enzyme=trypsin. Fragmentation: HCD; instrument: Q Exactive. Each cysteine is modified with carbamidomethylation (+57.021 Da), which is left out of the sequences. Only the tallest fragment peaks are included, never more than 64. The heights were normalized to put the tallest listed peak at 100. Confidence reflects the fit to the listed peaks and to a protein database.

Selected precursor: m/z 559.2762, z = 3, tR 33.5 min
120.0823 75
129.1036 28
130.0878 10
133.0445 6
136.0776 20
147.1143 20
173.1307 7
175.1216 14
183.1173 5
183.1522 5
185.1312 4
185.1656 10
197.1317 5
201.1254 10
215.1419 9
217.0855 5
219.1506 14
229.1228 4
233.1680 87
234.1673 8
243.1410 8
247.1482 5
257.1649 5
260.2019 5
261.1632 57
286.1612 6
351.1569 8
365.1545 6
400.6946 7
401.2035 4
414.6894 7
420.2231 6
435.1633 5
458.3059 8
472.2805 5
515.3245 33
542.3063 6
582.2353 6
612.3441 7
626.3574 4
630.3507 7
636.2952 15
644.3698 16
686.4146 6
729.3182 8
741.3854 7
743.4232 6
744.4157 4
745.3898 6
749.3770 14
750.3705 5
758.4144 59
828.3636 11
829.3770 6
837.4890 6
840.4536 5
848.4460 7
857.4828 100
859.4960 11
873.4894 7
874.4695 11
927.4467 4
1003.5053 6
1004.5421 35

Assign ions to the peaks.
120.08 imm F, 129.10 y1-H2O, 130.09 y1-NH3, 133.04 a1, 147.11 y1, 365.15 b5^2, 414.69 b6^2, 435.16 b3, 582.24 b4, 636.30 y6, 749.38 y7, 828.36 b6, 848.45 y8, 927.45 b7

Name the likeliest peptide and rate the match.
CHHFFVVLSEADSK
Reliability: 99%

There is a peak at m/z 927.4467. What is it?
You are looking at b7 at m/z 927.4467, which corresponds to the first 7 residues (CHHFFVV), charge 1+.

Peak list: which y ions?
y1, y6, y7 and y8.

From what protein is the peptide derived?
ATP-dependent clpX-like chaperone, mitochondrial (CLPX, O76031), residues 130 to 143.